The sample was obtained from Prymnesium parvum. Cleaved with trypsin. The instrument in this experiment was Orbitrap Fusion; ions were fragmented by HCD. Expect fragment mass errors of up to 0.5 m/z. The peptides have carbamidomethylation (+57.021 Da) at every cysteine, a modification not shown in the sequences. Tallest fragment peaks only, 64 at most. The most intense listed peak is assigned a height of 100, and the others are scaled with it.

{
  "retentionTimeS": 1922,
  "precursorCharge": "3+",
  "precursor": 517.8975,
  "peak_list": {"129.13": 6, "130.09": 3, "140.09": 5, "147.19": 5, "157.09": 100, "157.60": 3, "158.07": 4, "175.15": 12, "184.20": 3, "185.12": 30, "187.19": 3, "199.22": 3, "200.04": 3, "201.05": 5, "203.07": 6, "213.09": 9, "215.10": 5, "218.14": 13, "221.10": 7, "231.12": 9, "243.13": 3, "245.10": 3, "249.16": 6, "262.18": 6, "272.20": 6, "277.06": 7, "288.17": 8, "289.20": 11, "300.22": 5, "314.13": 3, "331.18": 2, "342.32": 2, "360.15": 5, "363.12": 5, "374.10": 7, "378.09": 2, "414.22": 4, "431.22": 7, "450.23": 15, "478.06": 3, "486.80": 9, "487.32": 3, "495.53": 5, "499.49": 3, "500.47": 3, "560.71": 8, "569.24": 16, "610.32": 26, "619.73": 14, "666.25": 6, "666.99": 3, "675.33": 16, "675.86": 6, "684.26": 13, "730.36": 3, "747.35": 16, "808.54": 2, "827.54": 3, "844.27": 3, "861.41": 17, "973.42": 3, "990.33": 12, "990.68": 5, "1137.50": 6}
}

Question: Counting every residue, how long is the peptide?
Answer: 13 residues.

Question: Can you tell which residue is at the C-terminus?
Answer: It is arginine (R).

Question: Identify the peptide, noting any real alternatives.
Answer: AIETFENHCSTSR (99%)

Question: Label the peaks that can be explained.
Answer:
  157.09 y1-H2O or a2
  175.15 y1
  185.12 b2
  262.18 y2
  314.13 b3
  431.22 y7²⁺
  450.23 y4
  486.80 y8-H2O²⁺
  560.71 y9-NH3²⁺ or y9-H2O²⁺
  569.24 y9²⁺
  610.32 y5
  619.73 y10²⁺
  675.33 y11-H2O²⁺
  684.26 y11²⁺
  730.36 y6-NH3
  747.35 y6
  861.41 y7
  973.42 y8-NH3
  990.33 y8
  1137.50 y9